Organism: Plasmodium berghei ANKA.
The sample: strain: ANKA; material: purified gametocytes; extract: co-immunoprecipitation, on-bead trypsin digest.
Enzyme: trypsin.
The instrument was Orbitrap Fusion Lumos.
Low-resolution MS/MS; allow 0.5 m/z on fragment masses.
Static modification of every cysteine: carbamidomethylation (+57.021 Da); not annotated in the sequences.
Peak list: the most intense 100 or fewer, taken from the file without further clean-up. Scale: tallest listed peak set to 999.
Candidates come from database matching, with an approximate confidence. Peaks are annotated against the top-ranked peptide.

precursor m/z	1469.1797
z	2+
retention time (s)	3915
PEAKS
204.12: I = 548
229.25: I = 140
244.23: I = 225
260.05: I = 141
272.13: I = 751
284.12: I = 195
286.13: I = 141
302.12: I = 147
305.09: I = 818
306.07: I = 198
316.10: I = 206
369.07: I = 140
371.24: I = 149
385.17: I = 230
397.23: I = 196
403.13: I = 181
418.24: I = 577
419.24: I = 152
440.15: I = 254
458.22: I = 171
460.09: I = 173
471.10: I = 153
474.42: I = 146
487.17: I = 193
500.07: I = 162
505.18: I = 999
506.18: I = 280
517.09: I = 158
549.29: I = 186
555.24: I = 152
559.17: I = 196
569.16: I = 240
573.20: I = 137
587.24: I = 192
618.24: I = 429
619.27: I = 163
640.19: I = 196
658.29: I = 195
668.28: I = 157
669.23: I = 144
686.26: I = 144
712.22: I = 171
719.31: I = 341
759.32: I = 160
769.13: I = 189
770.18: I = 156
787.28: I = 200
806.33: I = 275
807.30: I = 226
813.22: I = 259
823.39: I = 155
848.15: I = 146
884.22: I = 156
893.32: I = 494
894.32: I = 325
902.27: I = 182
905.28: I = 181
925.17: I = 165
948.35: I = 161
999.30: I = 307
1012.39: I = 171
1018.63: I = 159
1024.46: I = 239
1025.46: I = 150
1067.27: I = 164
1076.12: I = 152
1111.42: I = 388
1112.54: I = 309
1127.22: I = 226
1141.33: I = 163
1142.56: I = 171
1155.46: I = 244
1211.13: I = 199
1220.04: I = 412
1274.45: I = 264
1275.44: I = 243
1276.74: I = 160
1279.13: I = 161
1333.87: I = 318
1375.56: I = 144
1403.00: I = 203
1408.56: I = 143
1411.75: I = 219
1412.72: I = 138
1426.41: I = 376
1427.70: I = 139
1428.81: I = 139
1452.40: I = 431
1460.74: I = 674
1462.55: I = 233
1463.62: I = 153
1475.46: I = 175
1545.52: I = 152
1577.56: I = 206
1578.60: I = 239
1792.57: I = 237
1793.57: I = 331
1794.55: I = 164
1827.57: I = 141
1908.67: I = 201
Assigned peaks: -
What it could be: no peptide assigned
Precursor neutral mass: 2936.345 Da